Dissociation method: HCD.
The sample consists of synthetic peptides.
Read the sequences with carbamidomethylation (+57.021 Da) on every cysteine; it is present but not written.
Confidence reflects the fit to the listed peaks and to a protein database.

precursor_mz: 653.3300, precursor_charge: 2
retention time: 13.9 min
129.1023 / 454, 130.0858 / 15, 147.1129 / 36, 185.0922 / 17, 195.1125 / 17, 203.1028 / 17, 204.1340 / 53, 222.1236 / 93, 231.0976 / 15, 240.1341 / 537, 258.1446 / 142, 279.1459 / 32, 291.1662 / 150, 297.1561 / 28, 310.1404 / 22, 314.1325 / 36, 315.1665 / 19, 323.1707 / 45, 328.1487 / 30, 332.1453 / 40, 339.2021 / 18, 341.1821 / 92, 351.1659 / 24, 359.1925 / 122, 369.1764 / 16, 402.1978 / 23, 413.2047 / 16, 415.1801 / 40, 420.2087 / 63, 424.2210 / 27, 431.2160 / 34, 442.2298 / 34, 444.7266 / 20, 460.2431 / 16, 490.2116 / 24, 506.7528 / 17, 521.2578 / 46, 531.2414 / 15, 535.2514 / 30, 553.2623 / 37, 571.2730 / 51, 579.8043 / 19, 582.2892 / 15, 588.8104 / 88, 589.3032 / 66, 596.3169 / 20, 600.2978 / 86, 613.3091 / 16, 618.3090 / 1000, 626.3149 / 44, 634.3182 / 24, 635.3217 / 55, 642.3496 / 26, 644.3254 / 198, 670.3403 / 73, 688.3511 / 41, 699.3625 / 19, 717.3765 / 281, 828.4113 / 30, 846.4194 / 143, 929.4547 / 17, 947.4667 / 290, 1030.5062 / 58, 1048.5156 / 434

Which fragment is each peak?
y1-H2O 129.1023; y1-NH3 130.0858; y1 147.1129; int. TT-H2O 185.0922; int. TT 203.1028; y2 204.1340; int. TE 231.0976; b2-H2O 240.1341; b2 258.1446; y3 291.1662; int. PTE-H2O 310.1404; int. TTE-H2O 314.1325; int. PTE 328.1487; int. TTE 332.1453; b3-H2O 341.1821; b3 359.1925; y4-H2O 402.1978; int. PTES 415.1801; y4 420.2087; int. TTEV 431.2160; b4-H2O 442.2298; b4 460.2431; y5 521.2578; b5-H2O 571.2730; y11-H2O(2+) 579.8043; y11(2+) 588.8104; y6-H2O 600.2978; y6 618.3090; precursor-H2O(2+) 644.3254; b6-H2O 670.3403; b6 688.3511; y7-H2O 699.3625; y7 717.3765; y8-H2O 828.4113; y8 846.4194; y9-H2O 929.4547; y9 947.4667; y10-H2O 1030.5062; y10 1048.5156

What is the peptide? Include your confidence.
EKTTEVPTESGK
Reliability: 99%

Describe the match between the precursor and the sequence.
Compared with the calculated m/z (653.3303), the error amounts to -0.4 ppm.

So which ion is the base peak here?
m/z 618.3090, ion y6, the last 6 residues (PTESGK), charge 1+.

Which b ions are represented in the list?
b2, b3, b4 and b6.

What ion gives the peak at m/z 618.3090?
That's y6 at m/z 618.3090, in other words the last 6 residues (PTESGK), charge 1+.